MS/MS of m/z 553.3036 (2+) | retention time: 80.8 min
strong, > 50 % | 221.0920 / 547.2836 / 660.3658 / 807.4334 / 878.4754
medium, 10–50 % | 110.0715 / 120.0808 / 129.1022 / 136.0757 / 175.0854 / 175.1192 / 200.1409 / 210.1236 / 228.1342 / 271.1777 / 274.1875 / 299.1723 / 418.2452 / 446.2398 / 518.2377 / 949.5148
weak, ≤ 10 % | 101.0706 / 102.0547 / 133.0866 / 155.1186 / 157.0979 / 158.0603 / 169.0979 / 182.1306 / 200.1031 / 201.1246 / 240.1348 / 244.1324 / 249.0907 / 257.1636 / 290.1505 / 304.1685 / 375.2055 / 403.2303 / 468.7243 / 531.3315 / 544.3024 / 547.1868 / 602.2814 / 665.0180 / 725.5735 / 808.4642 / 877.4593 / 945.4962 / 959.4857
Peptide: (fo)-KAAFLGSEVR [80%]; or K(fo)AAFLGSEVR [10%]
Same sequence; the site is what is uncertain.
Protein match: Cytochrome b-c1 complex subunit 1, mitochondrial (COR1, P07256); Location: 241-250; Species: Saccharomyces cerevisiae; Observed mass: 1104.593 Da
Annotation, assuming the first: 175.12 [y(1)+ +R]; 274.19 [y(2)+ +V]; 403.23 [y(3)+ +E]; 547.28 [y(5)+ +GS]; 660.37 [y(6)+ +L]; 807.43 [y(7)+ +F]; 878.48 [y(8)+ +A]; 949.51 [y(9)+ +A]; 157.10 [b(1)+ +(fo)-K]; 228.13 [b(2)+ +A]; 299.17 [b(3)+ +A]; 446.24 [b(4)+ +F]; 257.16 [y(2)-NH3+]; 210.12 [b(2)-H2O+]; 129.10 [a(1)+]; 200.14 [a(2)+]; 271.18 [a(3)+]; 418.25 [a(4)+]; 544.30 [parent-H2O++]; 290.15 [AAF internal]; 102.05 [imm. E]; 120.08 [imm. F]

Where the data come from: Organism(s): Saccharomyces cerevisiae. Recorded for this sample: material: mitochondria. Proteolytic enzyme: trypsin. Spectra were acquired on Orbitrap Exploris 480.